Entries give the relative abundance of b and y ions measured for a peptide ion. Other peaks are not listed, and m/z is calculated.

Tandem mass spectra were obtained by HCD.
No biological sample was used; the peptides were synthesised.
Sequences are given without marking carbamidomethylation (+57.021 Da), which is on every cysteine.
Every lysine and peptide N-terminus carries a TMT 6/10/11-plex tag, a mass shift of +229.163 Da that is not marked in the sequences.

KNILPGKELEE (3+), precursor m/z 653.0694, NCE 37
148.06;0.01 [y(1)]
277.10;0.01 [y(2)]
294.22;0.05 [b(1)(2+)]
351.24;0.36 [b(2)(2+)]
407.78;1.00 [b(3)(2+)]
464.32;0.84 [b(4)(2+)]
515.78;0.17 [y(7)(2+)]
541.36;0.01 [b(6)(2+)]
572.33;0.01 [y(8)(2+)]
587.43;0.03 [b(1)]
701.47;0.07 [b(2)]
784.51;0.02 [b(8)(2+)]
814.56;0.11 [b(3)]
841.05;0.01 [b(9)(2+)]
876.49;0.03 [y(5)]
927.64;0.16 [b(4)]
933.51;0.08 [y(6)]
1030.56;0.67 [y(7)]
1143.65;0.08 [y(8)]
1256.73;0.01 [y(9)]
1370.77;0.01 [y(10)]

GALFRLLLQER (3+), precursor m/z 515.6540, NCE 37
120.08;0.35 [imm F]
175.12;1.00 [y(1)]
273.16;0.02 [y(4)(2+)]
287.19;0.04 [b(1)]
304.16;0.08 [y(2)]
329.70;0.02 [y(5)(2+)]
358.23;0.22 [b(2)]
387.74;0.48 [b(5)(2+)]
432.22;0.22 [y(3)]
444.29;0.11 [b(6)(2+)]
464.29;0.04 [y(7)(2+)]
471.31;0.60 [b(3)]
500.83;0.35 [b(7)(2+)]
537.82;0.02 [y(8)(2+)]
545.30;0.45 [y(4)]
557.37;0.37 [b(8)(2+)]
594.37;0.03 [y(9)(2+)]
618.38;0.14 [b(4)]
621.40;0.35 [b(9)(2+)]
629.89;0.04 [y(10)(2+)]
658.39;0.46 [y(5)]
685.92;0.39 [b(10)(2+)]
771.47;0.34 [y(6)]
1000.65;0.01 [b(7)]
1113.73;0.01 [b(8)]
1187.73;0.02 [y(9)]

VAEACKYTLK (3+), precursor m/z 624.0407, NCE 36
329.24;0.54 [b(1)]
376.28;0.62 [y(1)]
400.28;0.24 [b(2)]
489.36;0.25 [y(2)]
529.32;0.39 [b(3)]
555.87;0.12 [y(5)(2+)]
559.33;0.27 [b(6)(2+)]
590.41;0.32 [y(3)]
600.36;0.17 [b(4)]
635.88;0.17 [y(6)(2+)]
640.86;0.26 [b(7)(2+)]
671.40;0.46 [y(7)(2+)]
691.38;0.29 [b(8)(2+)]
735.92;0.30 [y(8)(2+)]
747.92;0.20 [b(9)(2+)]
753.47;0.33 [y(4)]
760.39;0.09 [b(5)]
771.44;1.00 [y(9)(2+)]
1110.73;0.02 [y(5)]
1270.76;0.03 [y(6)]
1341.80;0.03 [y(7)]
1494.84;0.02 [b(9)]
1541.88;0.03 [y(9)]

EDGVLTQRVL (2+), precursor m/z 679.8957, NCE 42
132.10;0.13 [y(1)]
231.17;0.20 [y(2)]
359.21;0.37 [b(1)]
387.27;0.12 [y(3)]
474.24;0.66 [b(2)]
515.33;0.13 [y(4)]
531.26;0.47 [b(3)]
564.81;0.44 [b(8)(2+)]
616.38;0.13 [y(5)]
630.33;1.00 [b(4)]
743.41;0.69 [b(5)]
844.46;0.25 [b(6)]
885.55;1.00 [y(8)]
972.52;0.13 [b(7)]
1000.58;0.21 [y(9)]